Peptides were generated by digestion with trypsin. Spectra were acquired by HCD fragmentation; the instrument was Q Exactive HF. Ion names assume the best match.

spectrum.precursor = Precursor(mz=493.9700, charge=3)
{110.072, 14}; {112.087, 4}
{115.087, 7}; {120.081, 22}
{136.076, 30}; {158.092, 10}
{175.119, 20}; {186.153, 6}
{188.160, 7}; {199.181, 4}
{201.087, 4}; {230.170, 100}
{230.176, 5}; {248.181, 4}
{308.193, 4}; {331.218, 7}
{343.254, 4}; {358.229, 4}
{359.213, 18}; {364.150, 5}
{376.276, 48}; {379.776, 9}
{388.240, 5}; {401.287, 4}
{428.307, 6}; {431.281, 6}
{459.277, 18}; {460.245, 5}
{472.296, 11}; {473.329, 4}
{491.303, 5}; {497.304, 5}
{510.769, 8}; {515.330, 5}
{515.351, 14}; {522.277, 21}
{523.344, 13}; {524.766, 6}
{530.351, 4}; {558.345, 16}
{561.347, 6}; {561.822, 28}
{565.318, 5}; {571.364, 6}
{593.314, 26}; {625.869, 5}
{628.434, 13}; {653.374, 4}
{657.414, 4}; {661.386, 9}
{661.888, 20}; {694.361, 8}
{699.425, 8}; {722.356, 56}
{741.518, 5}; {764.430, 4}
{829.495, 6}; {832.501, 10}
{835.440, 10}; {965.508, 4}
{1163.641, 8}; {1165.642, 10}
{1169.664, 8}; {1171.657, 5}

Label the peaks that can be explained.
112.087 is Imm-R-NH3, 136.076 is Imm-Y, 230.170 is whole tag, 331.218 is a1, 359.213 is b1, 364.150 is internal YAE, 376.276 is y1, 379.776 is y4(2+), 515.351 is y2-NH3, 522.277 is b2, 561.347 is y7(2+), 565.318 is a3, 593.314 is b3, 628.434 is y3-NH3, 694.361 is a4, 722.356 is b4, 741.518 is y4-NH3, 835.440 is b5

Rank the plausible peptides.
[TMT6plex]-EYAEIIRK[TMT6plex]
Assignment confidence: very high, 99%